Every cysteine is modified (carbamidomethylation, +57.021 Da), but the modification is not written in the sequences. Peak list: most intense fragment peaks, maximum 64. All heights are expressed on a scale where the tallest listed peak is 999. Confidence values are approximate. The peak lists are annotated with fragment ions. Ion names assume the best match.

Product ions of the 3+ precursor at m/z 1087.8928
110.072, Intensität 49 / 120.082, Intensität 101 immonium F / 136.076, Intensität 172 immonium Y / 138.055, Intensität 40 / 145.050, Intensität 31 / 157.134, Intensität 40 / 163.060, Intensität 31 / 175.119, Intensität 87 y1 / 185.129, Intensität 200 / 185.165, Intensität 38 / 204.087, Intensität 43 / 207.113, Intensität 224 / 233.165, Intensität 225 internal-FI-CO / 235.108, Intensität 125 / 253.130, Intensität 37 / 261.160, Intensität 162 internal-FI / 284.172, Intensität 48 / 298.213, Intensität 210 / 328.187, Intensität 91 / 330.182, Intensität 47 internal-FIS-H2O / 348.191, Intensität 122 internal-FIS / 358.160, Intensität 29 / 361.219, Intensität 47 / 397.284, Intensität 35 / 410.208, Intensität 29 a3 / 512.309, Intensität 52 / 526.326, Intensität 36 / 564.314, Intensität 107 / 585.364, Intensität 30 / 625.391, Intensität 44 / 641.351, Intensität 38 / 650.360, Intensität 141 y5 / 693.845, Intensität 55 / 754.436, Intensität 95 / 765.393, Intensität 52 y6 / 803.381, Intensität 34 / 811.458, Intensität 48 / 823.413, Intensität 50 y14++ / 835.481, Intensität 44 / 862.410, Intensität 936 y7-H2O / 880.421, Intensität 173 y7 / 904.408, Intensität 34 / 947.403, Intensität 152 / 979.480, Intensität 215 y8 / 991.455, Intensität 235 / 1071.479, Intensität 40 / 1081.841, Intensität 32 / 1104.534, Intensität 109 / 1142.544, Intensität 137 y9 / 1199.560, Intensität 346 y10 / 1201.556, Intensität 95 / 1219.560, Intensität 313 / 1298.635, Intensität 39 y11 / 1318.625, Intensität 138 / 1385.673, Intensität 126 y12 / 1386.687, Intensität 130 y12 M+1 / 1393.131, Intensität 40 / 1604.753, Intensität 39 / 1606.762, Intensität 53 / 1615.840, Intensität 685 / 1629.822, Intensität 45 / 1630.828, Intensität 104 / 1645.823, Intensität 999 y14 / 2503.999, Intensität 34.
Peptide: [+42.0106]-FFTSVSRPGRGEPRFISVGYVDDTQFVR
Match confidence: 0.90
Next best: none
Modified residues: acetylation on the N-terminus
Calculated monoisotopic mass: 3260.6367 Da
Mass error: +6.1 ppm
Observed mass: 3260.657 Da

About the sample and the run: Sample origin: Homo sapiens. Fragmentation = HCD.